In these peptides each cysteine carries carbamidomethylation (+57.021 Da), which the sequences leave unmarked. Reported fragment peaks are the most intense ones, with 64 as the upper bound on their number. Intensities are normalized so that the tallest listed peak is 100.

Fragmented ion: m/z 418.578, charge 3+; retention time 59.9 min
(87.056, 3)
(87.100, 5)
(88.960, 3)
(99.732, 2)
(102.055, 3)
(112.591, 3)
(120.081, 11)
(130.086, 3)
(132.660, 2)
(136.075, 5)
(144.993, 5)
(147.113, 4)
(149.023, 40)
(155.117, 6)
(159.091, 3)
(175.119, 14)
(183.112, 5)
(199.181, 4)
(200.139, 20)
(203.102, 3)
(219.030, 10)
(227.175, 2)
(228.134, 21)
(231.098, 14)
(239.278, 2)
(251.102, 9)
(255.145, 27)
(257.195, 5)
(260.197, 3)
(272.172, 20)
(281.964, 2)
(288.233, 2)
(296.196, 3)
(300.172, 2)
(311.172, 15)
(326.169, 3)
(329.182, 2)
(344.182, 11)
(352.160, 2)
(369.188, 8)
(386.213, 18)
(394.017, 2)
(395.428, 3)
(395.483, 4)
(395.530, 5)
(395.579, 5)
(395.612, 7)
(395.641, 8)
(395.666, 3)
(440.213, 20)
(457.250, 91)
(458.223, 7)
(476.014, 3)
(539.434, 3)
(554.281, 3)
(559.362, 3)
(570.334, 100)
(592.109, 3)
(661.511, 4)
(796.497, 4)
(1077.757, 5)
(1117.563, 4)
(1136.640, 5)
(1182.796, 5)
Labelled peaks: 175.12 = y_1 | 272.17 = y_2 | 386.21 = y_3 | 457.25 = y_4 | 570.33 = y_5 | 796.50 = y_7 | 228.13 = b_2 | 329.18 = b_3 | 458.22 = b_4 | 255.15 = y_2-17 | 369.19 = y_3-17 | 311.17 = b_3-18 | 440.21 = b_4-18 | 554.28 = b_5-17 | 87.06 = a_1 | 200.14 = a_2 | 199.18 = internal-LI-28 | 203.10 = internal-TE-28 | 227.18 = internal-LI | 231.10 = internal-TE | 326.17 = internal-LTE-18 | 344.18 = internal-LTE | 102.06 = imm(E)
Best match: NLTELILANPR (prob. 99%)
Mods: none
Molecular formula: C55H96N16O17
Monoisotopic mass: 1252.7139 Da
Share of listed intensity explained: 66%
Backbone bonds with an ion: 8 of 10
Taxon: Schistosoma mansoni
Neutral mass: 1252.712 Da
Residues whose order the peaks leave open: N1-L2

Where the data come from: The sample material stems from Schistosoma mansoni. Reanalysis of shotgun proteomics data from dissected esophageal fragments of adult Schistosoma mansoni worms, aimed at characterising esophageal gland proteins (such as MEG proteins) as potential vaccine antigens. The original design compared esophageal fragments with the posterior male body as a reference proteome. Experimental condition: material: esophageal fragment of adult worm; time: adult, 45 days after mouse infection. enzyme=trypsin. Tandem mass spectra were obtained on Q Exactive HF.